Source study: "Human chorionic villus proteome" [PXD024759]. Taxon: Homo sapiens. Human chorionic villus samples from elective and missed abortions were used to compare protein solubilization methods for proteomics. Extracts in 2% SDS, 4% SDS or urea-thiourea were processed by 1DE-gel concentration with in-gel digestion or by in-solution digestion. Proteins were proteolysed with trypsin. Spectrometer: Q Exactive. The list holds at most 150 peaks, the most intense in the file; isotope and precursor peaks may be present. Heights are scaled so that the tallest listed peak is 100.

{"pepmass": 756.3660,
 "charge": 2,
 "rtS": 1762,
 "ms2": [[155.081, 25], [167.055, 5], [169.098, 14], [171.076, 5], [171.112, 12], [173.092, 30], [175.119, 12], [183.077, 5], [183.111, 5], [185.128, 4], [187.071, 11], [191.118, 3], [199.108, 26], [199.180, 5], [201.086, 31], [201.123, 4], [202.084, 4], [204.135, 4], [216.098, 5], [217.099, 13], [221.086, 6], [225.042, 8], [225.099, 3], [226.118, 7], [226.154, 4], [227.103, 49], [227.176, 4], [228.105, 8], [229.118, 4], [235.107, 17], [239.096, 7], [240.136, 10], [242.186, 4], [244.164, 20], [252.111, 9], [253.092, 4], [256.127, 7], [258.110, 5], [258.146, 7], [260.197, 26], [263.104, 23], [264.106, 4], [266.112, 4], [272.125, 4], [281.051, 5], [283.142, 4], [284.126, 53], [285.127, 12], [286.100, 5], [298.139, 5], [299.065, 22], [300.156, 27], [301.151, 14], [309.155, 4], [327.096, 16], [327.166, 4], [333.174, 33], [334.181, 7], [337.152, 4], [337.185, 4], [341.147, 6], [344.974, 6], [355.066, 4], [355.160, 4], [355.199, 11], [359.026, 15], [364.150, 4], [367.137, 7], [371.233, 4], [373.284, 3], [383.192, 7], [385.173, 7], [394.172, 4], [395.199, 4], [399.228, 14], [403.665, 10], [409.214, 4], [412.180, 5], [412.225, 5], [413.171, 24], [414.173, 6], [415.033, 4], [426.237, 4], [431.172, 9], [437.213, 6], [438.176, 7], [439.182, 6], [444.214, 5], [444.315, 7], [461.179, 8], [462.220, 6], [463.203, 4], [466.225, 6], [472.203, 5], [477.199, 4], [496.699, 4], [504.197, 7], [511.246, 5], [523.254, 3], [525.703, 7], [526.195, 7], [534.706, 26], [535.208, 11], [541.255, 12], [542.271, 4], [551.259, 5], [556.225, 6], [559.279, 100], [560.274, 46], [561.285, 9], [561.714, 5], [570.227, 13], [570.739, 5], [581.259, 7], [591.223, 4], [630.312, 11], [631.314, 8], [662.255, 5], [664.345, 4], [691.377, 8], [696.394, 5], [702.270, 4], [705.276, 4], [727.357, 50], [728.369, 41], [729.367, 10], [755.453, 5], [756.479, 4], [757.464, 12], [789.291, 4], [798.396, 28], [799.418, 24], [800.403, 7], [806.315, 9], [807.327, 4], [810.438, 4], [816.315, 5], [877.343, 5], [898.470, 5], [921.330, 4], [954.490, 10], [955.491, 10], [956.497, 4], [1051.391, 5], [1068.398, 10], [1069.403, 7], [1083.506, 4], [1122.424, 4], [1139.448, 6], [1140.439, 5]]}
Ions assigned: 235.107 is a2 | 242.186 is y2-H2O | 260.197 is y2 | 263.104 is b2 | 264.106 is b2 13C | 364.150 is b3 | 373.284 is y3 | 444.315 is y4 | 477.199 is b8^2 | 525.703 is b9-H2O^2 | 526.195 is b9-NH3^2 | 534.706 is b9^2 | 535.208 is b9^2 13C | 561.714 is b10-NH3^2 | 570.227 is b10^2 | 696.394 is y6 | 702.270 is b6 | 810.438 is y7 | 816.315 is b7 | 1051.391 is b9-NH3 | 1068.398 is b9 | 1069.403 is b9 13C | 1122.424 is b10-NH3 | 1139.448 is b10
Call: FDTNSHNHDALLK
Assignment confidence: high, 90%
Modifications: none; Monoisotopic mass: 1510.7165 Da; Precursor mass error: +0.7 ppm; Observed mass: 1510.717 Da; Order not shown by the fragments: F1-D2, N4-H6, L12-K13